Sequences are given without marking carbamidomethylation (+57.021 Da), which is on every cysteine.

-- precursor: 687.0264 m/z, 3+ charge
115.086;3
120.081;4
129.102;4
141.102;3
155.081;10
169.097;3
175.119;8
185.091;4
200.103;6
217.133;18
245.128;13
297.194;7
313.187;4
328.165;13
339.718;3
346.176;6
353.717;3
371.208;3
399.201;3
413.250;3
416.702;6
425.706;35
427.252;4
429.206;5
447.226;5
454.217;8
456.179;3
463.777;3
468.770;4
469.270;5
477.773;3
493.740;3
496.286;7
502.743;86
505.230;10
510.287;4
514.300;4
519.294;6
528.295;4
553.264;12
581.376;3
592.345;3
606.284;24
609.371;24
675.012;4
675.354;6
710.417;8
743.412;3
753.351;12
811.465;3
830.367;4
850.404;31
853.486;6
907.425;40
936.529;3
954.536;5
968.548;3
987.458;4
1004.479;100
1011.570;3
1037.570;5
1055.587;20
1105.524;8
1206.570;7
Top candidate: PAKAQLPFTTPGPFTTNDR - almost certain
Modifications: none | Calculated mass: 2058.0534 Da | Matched intensity: 89% | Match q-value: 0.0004 | Neutral mass: 2058.057 Da | Order taken from the database: P1-A2, A4-Q5, T16-D18
Peak identities: y1 (175.119), y4 (505.230), y5 (606.284), y6 (753.351), y7 (850.404), y7++ (425.706), y8 (907.425), y8++ (454.217), y9 (1004.479), y9++ (502.743), y10 (1105.524), y10++ (553.264), y11 (1206.570), b2 (169.097), b3 (297.194), b5 (496.286), b6 (609.371), b7++ (353.717), b8 (853.486), b8++ (427.252), b9 (954.536), b9++ (477.773), b10 (1055.587), b10++ (528.295), y7-H2O++ (416.702), y9-NH3 (987.458), y9-H2O++ (493.740), b6-NH3 (592.345), b9-H2O (936.529), b9-H2O++ (468.770), b10-H2O (1037.570), b10-H2O++ (519.294), a2 (141.102), a6 (581.376), internal PG (155.081), internal AQ (200.103), internal PF-CO (217.133), internal PF (245.128), internal AQL (313.187), internal PFT-H2O (328.165), internal PFT (346.176), internal PGPF (399.201), internal PFTT (447.226), F immonium (120.081)

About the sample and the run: Sample details: run type: standard; material: synthetic tryptic peptide pool. How were the spectra acquired? On Orbitrap Fusion ETD, using HCD. The sample consists of synthetic peptides.